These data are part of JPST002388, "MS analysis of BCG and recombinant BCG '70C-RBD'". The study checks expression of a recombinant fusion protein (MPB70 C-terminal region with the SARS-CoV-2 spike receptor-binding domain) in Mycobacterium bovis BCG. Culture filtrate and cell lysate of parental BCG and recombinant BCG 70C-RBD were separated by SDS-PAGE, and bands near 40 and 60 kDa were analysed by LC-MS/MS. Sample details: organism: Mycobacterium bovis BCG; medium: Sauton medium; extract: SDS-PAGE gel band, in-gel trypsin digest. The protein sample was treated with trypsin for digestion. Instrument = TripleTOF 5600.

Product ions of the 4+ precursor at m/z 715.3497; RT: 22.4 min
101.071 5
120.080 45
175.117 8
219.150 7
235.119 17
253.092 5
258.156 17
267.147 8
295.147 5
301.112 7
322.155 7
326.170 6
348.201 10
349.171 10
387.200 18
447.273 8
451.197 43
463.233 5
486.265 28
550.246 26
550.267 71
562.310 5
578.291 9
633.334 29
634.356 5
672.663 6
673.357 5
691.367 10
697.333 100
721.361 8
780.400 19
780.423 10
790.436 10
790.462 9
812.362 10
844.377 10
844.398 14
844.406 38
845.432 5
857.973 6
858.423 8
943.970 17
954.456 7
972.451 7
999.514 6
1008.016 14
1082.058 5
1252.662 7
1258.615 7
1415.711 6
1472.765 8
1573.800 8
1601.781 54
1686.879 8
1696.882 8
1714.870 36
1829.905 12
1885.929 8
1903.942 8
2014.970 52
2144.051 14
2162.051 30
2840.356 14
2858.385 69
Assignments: y(1) at 175.12, y(2) at 322.16, y(3) at 451.20, y(4) at 550.27, y(5) at 697.33, y(5) 2+ at 349.17, y(6) at 844.41, y(7) at 972.45, b(5) at 578.29, b(6) at 691.37, b(7) at 790.44, b(11) at 1252.66, b(12) at 1415.71, b(13) at 1472.77, b(14) at 1601.78, b(15) at 1714.87, b(15) 2+ at 857.97, b(16) at 1829.91, b(17) 2+ at 943.97, b(18) at 2014.97, b(18) 2+ at 1008.02, b(19) at 2162.05, b(19) 3+ at 721.36, y(2)-CH4SO at 258.16, y(3)-CH4SO at 387.20, y(4)-CH4SO at 486.27, y(5)-CH4SO at 633.33, y(6)-CH4SO at 780.40, y(7)-H2O at 954.46, b(3)-H2O at 326.17, b(6)-H2O at 673.36, b(15)-H2O at 1696.88, b(18)-NH3 2+ at 999.51, b(19)-H2O at 2144.05, a(14) at 1573.80, a(15) at 1686.88, precursor at 2858.39, int PH at 235.12, int HD at 253.09, int FF-CO at 267.15, int FF at 295.15, int N[+0.9840]GQ at 301.11, int PHI at 348.20, int PHIV at 447.27, int PIHD at 463.23, imm. Q at 101.07, imm. F at 120.08
Possible sequences: {"LTEPHIVPIHDYGEIN[+0.9840]GQFFVEM[+15.9949]R": "75%"}